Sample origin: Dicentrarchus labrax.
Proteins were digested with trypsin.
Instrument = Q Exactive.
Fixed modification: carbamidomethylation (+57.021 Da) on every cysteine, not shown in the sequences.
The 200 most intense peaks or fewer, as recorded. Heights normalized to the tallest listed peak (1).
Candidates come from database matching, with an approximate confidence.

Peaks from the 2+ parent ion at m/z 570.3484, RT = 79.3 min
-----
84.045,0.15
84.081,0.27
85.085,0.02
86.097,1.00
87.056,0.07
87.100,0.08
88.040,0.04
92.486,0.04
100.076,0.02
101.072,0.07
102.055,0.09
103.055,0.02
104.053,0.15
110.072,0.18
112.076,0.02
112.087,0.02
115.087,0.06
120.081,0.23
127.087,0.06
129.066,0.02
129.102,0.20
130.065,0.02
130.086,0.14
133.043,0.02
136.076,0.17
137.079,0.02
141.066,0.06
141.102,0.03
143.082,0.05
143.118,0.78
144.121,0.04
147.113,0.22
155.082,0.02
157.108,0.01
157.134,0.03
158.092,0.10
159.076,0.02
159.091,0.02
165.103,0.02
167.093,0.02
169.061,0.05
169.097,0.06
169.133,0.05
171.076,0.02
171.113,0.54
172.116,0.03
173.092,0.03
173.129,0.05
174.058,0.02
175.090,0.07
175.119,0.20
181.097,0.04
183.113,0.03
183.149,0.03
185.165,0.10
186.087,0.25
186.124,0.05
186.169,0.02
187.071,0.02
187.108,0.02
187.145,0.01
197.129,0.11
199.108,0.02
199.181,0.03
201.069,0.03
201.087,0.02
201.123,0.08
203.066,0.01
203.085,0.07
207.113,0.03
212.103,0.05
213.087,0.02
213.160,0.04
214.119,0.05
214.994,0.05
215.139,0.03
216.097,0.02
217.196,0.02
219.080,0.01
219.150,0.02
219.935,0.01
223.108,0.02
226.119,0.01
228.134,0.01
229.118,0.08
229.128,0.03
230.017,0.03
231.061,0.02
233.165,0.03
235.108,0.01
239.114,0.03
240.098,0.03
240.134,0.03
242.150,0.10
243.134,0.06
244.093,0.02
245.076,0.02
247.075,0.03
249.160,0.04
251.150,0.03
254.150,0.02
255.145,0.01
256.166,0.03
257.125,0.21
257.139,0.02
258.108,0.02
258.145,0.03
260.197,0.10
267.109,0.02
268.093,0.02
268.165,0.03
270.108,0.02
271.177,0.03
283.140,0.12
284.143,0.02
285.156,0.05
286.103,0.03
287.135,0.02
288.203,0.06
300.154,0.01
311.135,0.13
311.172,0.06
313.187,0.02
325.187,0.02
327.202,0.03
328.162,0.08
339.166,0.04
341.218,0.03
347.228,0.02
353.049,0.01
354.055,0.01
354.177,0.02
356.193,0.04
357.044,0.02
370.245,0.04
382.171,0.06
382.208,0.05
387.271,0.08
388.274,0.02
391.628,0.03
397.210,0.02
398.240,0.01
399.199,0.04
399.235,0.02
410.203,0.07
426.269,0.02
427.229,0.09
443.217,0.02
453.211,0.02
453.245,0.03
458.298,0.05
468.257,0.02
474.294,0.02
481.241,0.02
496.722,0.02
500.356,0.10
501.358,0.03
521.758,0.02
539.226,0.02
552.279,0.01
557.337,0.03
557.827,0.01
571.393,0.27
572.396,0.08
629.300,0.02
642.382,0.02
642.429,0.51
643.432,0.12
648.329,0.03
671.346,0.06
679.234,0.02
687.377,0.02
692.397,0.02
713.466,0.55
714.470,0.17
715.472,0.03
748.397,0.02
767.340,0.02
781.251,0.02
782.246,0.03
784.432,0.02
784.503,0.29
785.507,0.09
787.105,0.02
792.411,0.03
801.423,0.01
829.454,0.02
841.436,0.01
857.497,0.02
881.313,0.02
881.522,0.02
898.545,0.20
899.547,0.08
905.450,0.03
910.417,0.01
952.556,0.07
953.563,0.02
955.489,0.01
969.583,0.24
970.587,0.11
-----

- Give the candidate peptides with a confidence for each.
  {"AVANAAAALVLR": "very strong"}

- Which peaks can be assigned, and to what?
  [(175.119, "y1"), (288.203, "y2"), (387.271, "y3"), (500.356, "y4"), (642.429, "y6"), (713.466, "y7"), (784.503, "y8"), (898.545, "y9"), (969.583, "y10"), (171.113, "b2"), (242.150, "b3"), (356.193, "b4"), (427.229, "b5"), (157.108, "y1-18"), (158.092, "y1-17"), (271.177, "y2-17"), (370.245, "y3-17"), (881.522, "y9-17"), (952.556, "y10-17"), (339.166, "b4-17"), (410.203, "b5-17"), (481.241, "b6-17"), (552.279, "b7-17"), (143.118, "a2"), (399.235, "a5"), (115.087, "internal AA-28"), (143.082, "internal AA"), (185.165, "internal LV-28"), (186.087, "internal AN"), (213.160, "internal LV"), (214.119, "internal AAA"), (256.166, "internal AAL"), (257.125, "internal ANA"), (285.156, "internal VAN"), (327.202, "internal AAAL"), (328.162, "internal ANAA"), (86.097, "imm L/I"), (87.056, "imm N"), (112.087, "imm R-17"), (87.100, "imm L/I isotope"), (144.121, "a2 isotope"), (172.116, "b2 isotope"), (186.169, "internal LV-28 isotope"), (388.274, "y3 isotope"), (501.358, "y4 isotope"), (643.432, "y6 isotope"), (714.470, "y7 isotope"), (715.472, "y7 2nd isotope"), (785.507, "y8 isotope"), (899.547, "y9 isotope"), (953.563, "y10-17 isotope"), (970.587, "y10 isotope")]

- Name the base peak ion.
  Identity of m/z 86.097: imm L/I - the immonium ion of leucine or isoleucine.